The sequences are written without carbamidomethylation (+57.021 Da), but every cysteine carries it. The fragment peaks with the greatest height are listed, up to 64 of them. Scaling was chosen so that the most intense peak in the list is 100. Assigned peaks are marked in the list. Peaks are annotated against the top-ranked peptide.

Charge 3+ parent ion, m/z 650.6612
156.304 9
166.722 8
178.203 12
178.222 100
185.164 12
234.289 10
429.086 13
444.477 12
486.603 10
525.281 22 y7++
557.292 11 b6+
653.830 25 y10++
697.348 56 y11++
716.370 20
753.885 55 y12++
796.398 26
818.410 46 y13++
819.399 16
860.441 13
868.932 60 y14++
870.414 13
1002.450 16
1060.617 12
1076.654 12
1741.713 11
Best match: GGVTEISAADK[GG]AEEFRR (90%)
PTMs: a diglycine remnant of ubiquitin on K11
Calculated monoisotopic mass: 1948.9603 Da
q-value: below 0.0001
Species: Homo sapiens
Precursor neutral mass: 1948.962 Da
Residues the ladder does not order: G1-V3, A8-D10, K11-R17

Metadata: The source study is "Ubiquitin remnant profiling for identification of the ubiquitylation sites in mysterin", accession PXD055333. The sample analysed here came from Homo sapiens. Recorded for this sample: strain: HEK293T; material: cells; genotype: mysterin RZ finger mutant (H4509A) overexpression; extract: K-ε-GG ubiquitin remnant peptide enrichment. Proteins were subjected to digestion with trypsin. Peptides were fragmented with HCD and the spectra were recorded on Orbitrap Fusion Lumos.